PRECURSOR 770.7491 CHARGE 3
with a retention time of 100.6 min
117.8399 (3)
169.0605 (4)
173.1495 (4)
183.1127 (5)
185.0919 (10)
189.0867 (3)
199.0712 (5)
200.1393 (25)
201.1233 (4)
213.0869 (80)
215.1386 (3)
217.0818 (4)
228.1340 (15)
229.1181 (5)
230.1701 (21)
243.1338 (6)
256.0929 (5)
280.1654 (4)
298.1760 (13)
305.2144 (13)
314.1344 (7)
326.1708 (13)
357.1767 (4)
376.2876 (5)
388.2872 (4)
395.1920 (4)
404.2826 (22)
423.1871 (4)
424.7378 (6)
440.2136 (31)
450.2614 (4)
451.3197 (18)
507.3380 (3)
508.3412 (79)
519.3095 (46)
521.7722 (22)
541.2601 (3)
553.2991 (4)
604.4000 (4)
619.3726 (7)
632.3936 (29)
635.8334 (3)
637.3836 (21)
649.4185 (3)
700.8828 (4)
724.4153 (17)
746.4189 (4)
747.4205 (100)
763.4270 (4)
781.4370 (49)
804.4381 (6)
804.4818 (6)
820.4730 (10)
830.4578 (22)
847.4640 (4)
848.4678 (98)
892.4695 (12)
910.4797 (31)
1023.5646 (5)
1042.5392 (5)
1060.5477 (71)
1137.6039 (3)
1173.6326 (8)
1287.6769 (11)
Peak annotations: 451.32 [y1 +K[+304.2071]], 508.34 [y2 +G], 637.38 [y3 +E], 724.42 [y4 +S], 781.44 [y5 +G], 910.48 [y6 +E], 1023.56 [y7 +I], 1137.60 [y8 +N], 404.28 [b1 +[+304.2071]-V], 519.31 [b2 +D], 632.39 [b3 +I], 747.42 [b4 +D], 848.47 [b5 +T], 1060.55 [b7 +PD], 1173.63 [b8 +I], 1287.68 [b9 +N], 619.37 [y3-H2O], 763.43 [y5-H2O], 892.47 [y6-H2O], 830.46 [b5-H2O], 1042.54 [b7-H2O], 376.29 [a1], 604.40 [a3], 820.47 [a5], 185.09 [internal-PD-CO], 189.09 [internal-DT-CO], 199.07 [internal-DT-H2O], 200.14 [internal-IN-CO], 201.12 [internal-DI-CO], 213.09 [internal-PD], 215.14 [internal-IE-CO], 217.08 [internal-DT], 228.13 [internal-IN], 229.12 [internal-DI], 243.13 [internal-IE], 314.13 [internal-DTP], 326.17 [internal-PDI], 357.18 [internal-NIE], 440.21 [internal-PDIN], 553.30 [internal-PDINI], 305.21 [whole tag]
Peptide candidates:
- [+304.2071]-VDIDTPDINIEGSEGK[+304.2071] (prob. 99%)
Calculated mass: 2309.2248 Da | Precursor error: +0.3 ppm | Backbone bonds with an ion: 14 of 15 | Protein match: Neuroblast differentiation-associated protein AHNAK (AHNAK, Q09666) | Position in protein: 3712-3727 | Protein's organism: Homo sapiens | Measured neutral mass: 2309.225 Da | Order not shown by the fragments: P6-D7

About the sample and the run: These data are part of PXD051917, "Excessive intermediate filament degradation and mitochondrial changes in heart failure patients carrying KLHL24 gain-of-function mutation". Derived from Homo sapiens. The enzyme used for digestion was trypsin. The spectra come from Orbitrap Exploris 480, and fragmentation was by HCD.